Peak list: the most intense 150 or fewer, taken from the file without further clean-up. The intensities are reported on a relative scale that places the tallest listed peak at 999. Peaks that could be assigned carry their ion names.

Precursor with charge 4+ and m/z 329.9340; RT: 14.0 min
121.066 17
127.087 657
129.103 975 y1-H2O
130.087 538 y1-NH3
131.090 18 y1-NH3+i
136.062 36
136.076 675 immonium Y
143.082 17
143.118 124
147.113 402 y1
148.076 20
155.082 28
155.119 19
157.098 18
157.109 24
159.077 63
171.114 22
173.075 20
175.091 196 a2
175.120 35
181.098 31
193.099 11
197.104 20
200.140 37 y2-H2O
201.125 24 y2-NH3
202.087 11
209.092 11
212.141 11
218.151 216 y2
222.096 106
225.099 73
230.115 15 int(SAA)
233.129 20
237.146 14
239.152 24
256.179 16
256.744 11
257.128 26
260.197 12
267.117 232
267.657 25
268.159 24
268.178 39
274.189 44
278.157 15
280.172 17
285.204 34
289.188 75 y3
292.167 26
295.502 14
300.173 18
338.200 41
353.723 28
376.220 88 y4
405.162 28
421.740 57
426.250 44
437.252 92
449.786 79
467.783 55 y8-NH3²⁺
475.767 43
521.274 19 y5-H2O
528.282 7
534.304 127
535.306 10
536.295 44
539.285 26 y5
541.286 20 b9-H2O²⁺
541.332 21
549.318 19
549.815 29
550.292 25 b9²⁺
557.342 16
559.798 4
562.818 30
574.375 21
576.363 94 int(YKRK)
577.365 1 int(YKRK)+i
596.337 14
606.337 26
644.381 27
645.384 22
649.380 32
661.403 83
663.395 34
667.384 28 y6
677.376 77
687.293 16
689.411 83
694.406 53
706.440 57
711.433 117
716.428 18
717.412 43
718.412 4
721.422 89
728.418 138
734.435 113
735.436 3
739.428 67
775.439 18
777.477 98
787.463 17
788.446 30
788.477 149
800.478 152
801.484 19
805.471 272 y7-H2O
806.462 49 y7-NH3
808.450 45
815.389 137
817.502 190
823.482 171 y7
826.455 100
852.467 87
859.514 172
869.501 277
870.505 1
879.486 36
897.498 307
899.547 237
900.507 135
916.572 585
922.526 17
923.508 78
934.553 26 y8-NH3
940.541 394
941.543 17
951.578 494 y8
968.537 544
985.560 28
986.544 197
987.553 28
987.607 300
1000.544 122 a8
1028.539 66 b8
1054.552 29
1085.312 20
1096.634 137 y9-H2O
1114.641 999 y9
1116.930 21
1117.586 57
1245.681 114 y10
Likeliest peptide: AMYKRKYSAAK (0.99)
PTMs: none
Calculated mass: 1315.7071 Da
Bond coverage: 10 of 10
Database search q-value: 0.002
Protein match: Large ribosomal subunit protein eL6 (RPL6, Q02878)
Residues: 67-77
Organism: Homo sapiens
Measured neutral mass: 1315.707 Da

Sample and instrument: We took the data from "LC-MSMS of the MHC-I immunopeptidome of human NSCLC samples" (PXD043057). The origin of the sample is Homo sapiens. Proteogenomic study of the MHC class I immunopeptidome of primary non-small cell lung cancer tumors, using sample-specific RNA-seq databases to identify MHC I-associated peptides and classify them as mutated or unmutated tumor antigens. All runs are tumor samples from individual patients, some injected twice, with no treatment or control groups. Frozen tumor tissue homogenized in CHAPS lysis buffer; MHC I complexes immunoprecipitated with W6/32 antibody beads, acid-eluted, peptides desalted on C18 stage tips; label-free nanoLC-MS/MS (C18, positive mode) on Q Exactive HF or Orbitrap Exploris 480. Sample details: material: lung tumor tissue; clinical group: non-small cell lung carcinoma; extract: MHC class I immunoprecipitation (W6/32), eluted peptides. Enzyme: none (no digestion step).